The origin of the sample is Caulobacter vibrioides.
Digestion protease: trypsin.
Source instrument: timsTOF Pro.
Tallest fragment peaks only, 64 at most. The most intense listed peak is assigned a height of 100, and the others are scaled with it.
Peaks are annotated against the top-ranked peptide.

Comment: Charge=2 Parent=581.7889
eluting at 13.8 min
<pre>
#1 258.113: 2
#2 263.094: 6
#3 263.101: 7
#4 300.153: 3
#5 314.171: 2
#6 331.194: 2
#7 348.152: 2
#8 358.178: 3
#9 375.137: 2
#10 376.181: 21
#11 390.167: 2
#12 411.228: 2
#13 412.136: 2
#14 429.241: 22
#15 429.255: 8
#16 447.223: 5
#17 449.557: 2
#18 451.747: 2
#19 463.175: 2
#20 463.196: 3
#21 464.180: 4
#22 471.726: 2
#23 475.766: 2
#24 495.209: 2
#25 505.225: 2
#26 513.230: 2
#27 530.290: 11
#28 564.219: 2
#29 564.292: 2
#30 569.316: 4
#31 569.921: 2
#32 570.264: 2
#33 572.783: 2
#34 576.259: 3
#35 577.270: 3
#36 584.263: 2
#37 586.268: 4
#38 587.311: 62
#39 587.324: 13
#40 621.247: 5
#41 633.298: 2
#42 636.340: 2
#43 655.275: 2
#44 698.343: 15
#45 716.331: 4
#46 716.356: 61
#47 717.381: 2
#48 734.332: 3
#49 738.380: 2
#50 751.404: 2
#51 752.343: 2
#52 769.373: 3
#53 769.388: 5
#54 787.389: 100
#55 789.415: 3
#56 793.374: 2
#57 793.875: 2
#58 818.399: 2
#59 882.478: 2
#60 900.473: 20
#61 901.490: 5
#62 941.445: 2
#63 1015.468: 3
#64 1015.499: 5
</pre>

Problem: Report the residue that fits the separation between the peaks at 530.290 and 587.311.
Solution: Here the gap is 57.021, a match for glycine (G) with its residue mass of 57.021.

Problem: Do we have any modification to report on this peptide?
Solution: None to report.

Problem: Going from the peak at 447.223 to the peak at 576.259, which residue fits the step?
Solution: The observed gap, 129.036, agrees with the residue mass of glutamate (E), 129.043.

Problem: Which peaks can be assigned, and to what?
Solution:
ion	m/z
b2	263.101
int DIA	300.153
int IAE	314.171
b3-18	358.178
b3	376.181
y4	429.241
b4	447.223
y5	530.290
precursor-18^2	572.783
b5	576.259
y6	587.311
y7-18	698.343
y7	716.356
b7	734.332
y8-18	769.388
y8	787.389
y9	900.473
y10	1015.499

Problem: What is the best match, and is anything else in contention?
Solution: FDIAEGTPQGK
Probability correct: 99%